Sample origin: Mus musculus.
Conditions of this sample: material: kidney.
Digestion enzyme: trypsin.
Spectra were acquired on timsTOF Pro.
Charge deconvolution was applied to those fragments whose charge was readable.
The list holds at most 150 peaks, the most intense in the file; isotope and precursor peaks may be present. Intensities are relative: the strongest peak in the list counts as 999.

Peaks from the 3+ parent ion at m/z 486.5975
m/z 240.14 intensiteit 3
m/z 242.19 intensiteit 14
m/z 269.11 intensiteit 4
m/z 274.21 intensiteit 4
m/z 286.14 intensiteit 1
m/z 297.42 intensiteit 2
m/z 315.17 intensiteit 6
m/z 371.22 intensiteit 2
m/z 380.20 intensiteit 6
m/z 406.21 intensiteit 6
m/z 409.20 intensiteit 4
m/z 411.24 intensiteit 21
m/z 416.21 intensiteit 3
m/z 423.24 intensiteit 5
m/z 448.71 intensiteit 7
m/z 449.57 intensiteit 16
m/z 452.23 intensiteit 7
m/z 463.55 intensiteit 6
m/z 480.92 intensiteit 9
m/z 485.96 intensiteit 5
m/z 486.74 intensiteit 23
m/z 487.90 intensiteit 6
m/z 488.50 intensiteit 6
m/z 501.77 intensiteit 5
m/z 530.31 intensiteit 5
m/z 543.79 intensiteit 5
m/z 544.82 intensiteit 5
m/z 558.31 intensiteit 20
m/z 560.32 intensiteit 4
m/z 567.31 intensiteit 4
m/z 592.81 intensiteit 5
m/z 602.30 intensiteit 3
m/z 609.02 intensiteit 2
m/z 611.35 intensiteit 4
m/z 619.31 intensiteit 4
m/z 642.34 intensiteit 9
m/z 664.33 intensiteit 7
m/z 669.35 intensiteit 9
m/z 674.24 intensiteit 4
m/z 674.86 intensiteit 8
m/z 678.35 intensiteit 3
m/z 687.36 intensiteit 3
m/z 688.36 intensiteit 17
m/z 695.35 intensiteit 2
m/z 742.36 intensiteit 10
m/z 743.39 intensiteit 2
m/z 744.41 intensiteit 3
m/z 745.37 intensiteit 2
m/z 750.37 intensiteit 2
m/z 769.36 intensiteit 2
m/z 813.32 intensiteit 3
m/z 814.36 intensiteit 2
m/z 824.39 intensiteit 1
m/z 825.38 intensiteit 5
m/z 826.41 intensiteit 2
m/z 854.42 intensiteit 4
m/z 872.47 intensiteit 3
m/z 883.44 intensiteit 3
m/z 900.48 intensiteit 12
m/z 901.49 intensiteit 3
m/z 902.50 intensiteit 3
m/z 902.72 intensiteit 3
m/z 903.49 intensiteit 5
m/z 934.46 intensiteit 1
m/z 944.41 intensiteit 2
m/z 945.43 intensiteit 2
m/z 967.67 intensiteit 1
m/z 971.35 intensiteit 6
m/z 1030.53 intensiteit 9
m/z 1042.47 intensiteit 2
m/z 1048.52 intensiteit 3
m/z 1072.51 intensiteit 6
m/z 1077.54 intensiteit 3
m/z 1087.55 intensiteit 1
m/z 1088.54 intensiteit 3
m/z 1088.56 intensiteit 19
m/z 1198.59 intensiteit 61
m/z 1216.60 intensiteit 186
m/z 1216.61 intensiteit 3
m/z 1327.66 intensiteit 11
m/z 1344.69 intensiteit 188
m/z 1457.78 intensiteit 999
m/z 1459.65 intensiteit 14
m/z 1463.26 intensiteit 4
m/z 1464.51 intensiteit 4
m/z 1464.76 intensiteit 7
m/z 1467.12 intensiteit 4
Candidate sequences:
* IKEGEK(+86.04)EFHVR - very low, 35%
Neutral mass: 1456.771 Da
Marked peaks: b2 242.19, y3 411.24, prec-NH3(3+) 480.92, y4 558.31, b9(2+) 592.81, b10(2+) 642.34, y10-NH3(2+) 664.33, y5-H2O 669.35, y5 687.36, a7 872.47, b7-NH3 883.44, b7 900.48, y6 901.49, y6 13C 902.50, y7 1030.53, y8 1087.55, y9-H2O 1198.59, y9 1216.60, y10-NH3 1327.66, y10 1344.69, prec 1457.78